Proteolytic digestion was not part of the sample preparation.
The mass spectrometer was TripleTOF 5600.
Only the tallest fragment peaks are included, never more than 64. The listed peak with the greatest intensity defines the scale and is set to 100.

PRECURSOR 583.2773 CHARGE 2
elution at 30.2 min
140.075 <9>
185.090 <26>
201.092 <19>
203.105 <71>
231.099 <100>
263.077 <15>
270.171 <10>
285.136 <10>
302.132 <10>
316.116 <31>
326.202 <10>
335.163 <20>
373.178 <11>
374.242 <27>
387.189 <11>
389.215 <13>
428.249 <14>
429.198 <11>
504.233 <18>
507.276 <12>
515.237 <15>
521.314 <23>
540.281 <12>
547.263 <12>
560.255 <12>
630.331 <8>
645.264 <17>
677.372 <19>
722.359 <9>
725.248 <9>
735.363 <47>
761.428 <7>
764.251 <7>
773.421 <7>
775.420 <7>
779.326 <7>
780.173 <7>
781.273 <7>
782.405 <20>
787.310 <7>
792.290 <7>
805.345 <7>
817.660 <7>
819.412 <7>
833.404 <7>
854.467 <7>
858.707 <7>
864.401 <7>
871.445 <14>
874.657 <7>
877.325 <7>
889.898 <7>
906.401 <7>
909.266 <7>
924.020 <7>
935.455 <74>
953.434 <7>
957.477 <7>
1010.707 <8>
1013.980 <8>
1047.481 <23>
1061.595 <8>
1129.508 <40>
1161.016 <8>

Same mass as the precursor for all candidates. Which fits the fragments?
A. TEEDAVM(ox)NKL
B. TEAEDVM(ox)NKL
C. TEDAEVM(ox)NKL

It's B: TEAEDVM(ox)NKL.

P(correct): 0.95
Peak assignments: 203.11 a2; 231.10 b2; 302.13 b3; 374.24 y3; 645.26 b6; 735.36 y6; 792.29 b7; 864.40 y7; 871.45 y8-CH4SO; 935.46 y8; 1047.48 y9-NH3